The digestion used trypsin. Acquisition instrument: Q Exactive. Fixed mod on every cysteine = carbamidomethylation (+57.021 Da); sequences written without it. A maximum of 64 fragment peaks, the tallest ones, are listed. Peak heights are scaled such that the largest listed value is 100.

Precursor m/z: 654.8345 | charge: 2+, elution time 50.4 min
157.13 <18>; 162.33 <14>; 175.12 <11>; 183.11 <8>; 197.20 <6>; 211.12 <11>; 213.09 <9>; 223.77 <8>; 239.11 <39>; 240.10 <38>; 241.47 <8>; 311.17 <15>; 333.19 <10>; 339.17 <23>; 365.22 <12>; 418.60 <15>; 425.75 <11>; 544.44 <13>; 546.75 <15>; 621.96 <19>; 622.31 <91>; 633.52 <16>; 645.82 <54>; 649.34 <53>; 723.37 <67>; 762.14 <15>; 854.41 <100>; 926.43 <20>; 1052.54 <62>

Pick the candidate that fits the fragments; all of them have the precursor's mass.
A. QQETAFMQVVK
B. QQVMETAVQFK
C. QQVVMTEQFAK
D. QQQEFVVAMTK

C, i.e. QQVVMTEQFAK. Matches (b and y ions) = 1 for A, 1 for B, 4 for C and 1 for D.

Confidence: 99%
Ions assigned: [(854.41, "y7"), (723.37, "y6"), (1052.54, "y9"), (645.82, "p-H2O^2"), (239.11, "b2-H2O"), (240.10, "b2-NH3"), (339.17, "b3-NH3"), (926.43, "b8-H2O"), (365.22, "y3")]